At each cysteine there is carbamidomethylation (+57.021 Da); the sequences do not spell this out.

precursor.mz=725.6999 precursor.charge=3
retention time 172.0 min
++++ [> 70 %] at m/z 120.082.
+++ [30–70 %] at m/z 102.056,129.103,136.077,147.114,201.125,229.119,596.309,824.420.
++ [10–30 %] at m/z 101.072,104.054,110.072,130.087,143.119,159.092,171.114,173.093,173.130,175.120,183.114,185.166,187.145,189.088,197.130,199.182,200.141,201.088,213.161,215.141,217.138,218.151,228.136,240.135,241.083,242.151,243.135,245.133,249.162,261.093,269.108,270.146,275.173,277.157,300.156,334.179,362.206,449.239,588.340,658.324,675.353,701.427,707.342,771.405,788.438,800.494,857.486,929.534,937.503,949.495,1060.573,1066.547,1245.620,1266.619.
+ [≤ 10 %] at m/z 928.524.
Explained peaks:
ion	m/z
immonium Q	101.072
immonium E	102.056
immonium M	104.054
y1-H2O	129.103
y1-NH3	130.087
y1	147.114
y2-H2O	200.141
y2-NH3	201.125
y2	218.151
b2	242.151
y5	588.340
y6	701.427
y7	800.494
y8	929.534
y9	1060.573
Suggested sequence: LQENLDCEIMEVILQEAK [90%]
Modified residues: only the fixed ones | Monoisotopic mass: 2174.0599 Da | Mass error: +8.3 ppm | Explained intensity: 29% | Organism: Candida albicans

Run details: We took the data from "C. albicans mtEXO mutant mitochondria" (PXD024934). The sample was taken from Candida albicans. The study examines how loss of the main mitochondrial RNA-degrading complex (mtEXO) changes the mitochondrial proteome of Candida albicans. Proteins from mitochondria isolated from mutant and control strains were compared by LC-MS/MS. Proteins were proteolysed with trypsin. Which instrument and fragmentation? LTQ Orbitrap Elite and HCD.